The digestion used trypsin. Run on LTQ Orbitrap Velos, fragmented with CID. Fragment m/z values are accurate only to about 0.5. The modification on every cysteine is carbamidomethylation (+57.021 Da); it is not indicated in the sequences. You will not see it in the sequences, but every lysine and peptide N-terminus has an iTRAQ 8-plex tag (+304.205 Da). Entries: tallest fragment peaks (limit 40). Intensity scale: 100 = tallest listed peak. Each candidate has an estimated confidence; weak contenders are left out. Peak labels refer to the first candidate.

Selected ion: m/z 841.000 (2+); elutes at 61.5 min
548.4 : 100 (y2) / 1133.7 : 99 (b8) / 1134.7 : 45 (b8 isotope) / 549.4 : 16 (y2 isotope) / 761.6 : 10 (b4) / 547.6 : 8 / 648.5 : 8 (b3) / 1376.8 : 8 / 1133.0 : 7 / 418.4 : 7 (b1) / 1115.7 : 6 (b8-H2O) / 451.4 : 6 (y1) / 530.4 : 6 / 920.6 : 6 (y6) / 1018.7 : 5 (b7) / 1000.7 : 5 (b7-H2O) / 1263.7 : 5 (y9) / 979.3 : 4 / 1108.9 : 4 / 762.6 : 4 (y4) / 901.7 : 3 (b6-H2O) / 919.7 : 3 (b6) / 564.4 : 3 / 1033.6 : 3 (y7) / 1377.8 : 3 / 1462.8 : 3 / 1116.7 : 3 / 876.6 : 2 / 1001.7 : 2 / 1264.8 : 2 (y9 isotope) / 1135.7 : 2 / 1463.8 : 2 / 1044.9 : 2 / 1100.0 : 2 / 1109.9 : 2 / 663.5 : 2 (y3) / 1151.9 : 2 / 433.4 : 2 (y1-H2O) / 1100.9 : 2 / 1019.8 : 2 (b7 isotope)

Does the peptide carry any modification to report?
None.

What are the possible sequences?
LTELGTVDPK (near certain, 99%)

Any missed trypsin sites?
No missed cleavages.

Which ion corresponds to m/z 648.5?
The identity of the m/z 648.5 peak is b3: the first 3 residues (LTE), charge 1+.